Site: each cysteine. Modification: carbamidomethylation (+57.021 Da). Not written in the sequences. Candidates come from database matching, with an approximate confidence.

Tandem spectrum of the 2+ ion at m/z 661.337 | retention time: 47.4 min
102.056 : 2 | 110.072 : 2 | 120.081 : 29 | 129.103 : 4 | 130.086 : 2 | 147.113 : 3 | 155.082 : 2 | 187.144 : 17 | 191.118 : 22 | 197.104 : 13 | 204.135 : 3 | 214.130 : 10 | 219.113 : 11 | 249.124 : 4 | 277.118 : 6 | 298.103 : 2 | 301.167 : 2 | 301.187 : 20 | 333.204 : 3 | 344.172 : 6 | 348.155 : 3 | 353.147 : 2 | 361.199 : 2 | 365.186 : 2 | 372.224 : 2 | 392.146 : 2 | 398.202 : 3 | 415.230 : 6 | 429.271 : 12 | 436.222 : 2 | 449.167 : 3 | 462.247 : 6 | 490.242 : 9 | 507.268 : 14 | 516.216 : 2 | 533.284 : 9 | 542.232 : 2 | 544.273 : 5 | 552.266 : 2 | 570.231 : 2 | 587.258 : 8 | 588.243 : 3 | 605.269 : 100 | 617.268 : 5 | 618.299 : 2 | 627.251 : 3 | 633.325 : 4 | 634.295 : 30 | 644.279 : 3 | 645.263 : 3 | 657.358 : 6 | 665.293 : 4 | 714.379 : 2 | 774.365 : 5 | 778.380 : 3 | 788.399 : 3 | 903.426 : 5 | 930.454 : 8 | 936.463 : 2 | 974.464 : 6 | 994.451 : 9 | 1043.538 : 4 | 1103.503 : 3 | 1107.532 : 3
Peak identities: y1 +K = 147.113; y3 +M(ox)A = 365.186; y4 +A = 436.222; y6 +ND = 665.293; y7 +L = 778.380; y9 +SE = 994.451; y10 +I = 1107.532; y1-18 = 129.103; y1-17 = 130.086; y3-64 = 301.187; y3-17 = 348.155; y4-64 = 372.224; y7-64 = 714.379; y9-64 = 930.454; y10-64 = 1043.538; a2 = 187.144; imm E = 102.056
Putative peptide: TLISELNDAM(ox)AK [fairly confident, 90%]
Modified residues: oxidation on M10
Molecular formula: C55H96N14O21S
Calculated mass: 1320.6595 Da
Intensity explained: 19%
Protein: Pyrophosphate--fructose 6-phosphate 1-phosphotransferase (pfp, A0A0B7GS32)
Protein positions: 322-333

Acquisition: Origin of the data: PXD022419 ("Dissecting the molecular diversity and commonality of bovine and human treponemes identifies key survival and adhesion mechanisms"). Experimental condition: organism: Treponema phagedenis; material: cell pellet. The peptides result from digestion with trypsin. Measured on Q Exactive.